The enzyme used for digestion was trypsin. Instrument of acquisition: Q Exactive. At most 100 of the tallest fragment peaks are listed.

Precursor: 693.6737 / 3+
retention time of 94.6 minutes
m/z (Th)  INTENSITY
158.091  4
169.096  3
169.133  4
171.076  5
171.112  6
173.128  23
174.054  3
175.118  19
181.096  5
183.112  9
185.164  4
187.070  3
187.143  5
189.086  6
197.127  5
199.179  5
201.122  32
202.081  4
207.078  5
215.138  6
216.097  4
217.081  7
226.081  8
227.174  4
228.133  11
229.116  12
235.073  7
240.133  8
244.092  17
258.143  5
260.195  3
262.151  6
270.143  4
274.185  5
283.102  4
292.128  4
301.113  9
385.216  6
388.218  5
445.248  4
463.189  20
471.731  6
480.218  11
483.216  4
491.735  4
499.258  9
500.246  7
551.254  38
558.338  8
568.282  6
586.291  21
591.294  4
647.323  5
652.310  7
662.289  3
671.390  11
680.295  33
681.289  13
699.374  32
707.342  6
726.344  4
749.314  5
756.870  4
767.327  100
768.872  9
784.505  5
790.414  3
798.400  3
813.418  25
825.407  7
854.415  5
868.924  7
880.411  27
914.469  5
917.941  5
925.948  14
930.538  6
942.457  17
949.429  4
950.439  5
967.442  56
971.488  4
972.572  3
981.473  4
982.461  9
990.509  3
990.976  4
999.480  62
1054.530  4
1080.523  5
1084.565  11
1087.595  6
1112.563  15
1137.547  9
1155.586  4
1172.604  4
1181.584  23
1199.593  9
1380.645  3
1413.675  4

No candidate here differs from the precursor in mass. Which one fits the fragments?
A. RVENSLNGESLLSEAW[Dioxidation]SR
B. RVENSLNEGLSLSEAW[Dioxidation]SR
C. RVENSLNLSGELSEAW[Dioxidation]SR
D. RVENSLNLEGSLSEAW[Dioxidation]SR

Which one? B, RVENSLNEGLSLSEAW[Dioxidation]SR.

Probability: 90%
Ion assignments:
- y6, 767.327
- b9, 999.480
- y8, 967.442
- y4, 551.254
- y5, 680.295
- internal-SL, 201.122
- b6, 699.374
- y7, 880.411
- b7, 813.418
- internal-SL-CO, 173.128
- b11-H2O, 1181.584
- b5, 586.291
- y3-NH3, 463.189
- y1, 175.118
- internal-EN, 244.092
- b8, 942.457
- b10, 1112.563
- internal-VE, 229.116
- y3, 480.218
- a10, 1084.565
- internal-LN, 228.133
- b11, 1199.593
- y10, 1137.547
- internal-SL-H2O, 183.112
- b9-NH3, 982.461
- b4, 499.258
- internal-NEG, 301.113
- internal-EN-H2O, 226.081
- internal-GLS-H2O, 240.133
- b9^2, 500.246
- internal-SE, 217.081
- internal-GL, 171.112
- b3, 385.216
- b8^2, 471.731
- b5-H2O, 568.282
- y2, 262.151
- internal-SE-CO, 189.086
- a8, 914.469
- y9, 1080.523
- internal-GLS, 258.143
- y6-H2O, 749.314
- y8-H2O iso1, 950.439
- y8-H2O, 949.429
- a9, 971.488
- b9-NH3^2, 491.735
- y1-NH3, 158.091
- b9-H2O, 981.473
- internal-NS, 202.081
- internal-NEG-H2O, 283.102
- internal-EN-CO, 216.097
- b11-H2O^2, 591.294
- y5-H2O, 662.289
- internal-EG, 187.070